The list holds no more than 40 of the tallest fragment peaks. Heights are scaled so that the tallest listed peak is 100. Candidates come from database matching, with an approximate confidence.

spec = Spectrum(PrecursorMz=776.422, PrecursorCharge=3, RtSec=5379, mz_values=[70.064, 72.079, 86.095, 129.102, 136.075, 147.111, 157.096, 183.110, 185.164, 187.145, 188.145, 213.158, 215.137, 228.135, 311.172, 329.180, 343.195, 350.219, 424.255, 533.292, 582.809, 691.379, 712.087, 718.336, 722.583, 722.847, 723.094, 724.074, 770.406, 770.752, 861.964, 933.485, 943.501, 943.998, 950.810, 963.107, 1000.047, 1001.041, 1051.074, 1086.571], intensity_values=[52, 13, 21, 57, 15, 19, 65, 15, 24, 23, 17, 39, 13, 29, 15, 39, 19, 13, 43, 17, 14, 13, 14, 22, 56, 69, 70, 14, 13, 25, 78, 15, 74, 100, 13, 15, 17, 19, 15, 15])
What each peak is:
147.111 y1 +K
533.292 y5
933.485 y9
861.964 y16++
943.501 y17++ +Y
1000.047 y18++ +L
157.096 b2 +GV
228.135 b3 +A
329.180 b4 +T
311.172 b4-H2O
424.255 b5-H2O
582.809 b11-H2O++
129.102 a2
770.406 precursor-H2O+++
770.752 precursor-NH3+++
185.164 int IV-CO
187.145 int TL-CO
213.158 int IV
215.137 int TL
350.219 int HIV
691.379 int PETIHI
70.064 immonium P
72.079 immonium V
86.095 immonium L/I
136.075 immonium Y
943.998 y17++ M+1
Candidate peptides:
#1 GVATLYPETIHIVTLADTGVEK - 90%
PTMs: none
Chemical formula: C105H171N25O34
Theoretical neutral mass: 2326.2420 Da
Intensity explained: 69%
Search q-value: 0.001
Source protein: C4-dicarboxylate ABC transporter substrate-binding protein (imp, I3R8S8)
Location: 140-161
Neutral mass: 2326.244 Da
Stretches of unproven order: G1-V2, P7-V13, T14-D17, T18-E21

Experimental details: Derived from Haloferax mediterranei ATCC 33500. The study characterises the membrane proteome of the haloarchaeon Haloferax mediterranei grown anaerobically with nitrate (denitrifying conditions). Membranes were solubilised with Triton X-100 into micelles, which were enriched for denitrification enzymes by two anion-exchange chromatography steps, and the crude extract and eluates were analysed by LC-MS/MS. Sample conditions: strain: R-4 (ATCC 33500); material: membrane fraction (detergent micelles); genotype: wild type; treatment: anaerobic with 50 mM nitrate (denitrifying); time: 6 days anaerobic incubation; medium: 20% salt water with 0.5% yeast extract; extract: Triton X-100 solubilised membrane proteins; method: reversed-phase peptide LC, positive ESI QTOF, Auto MS/MS. Proteolysis: trypsin. Peptides were fragmented with CID.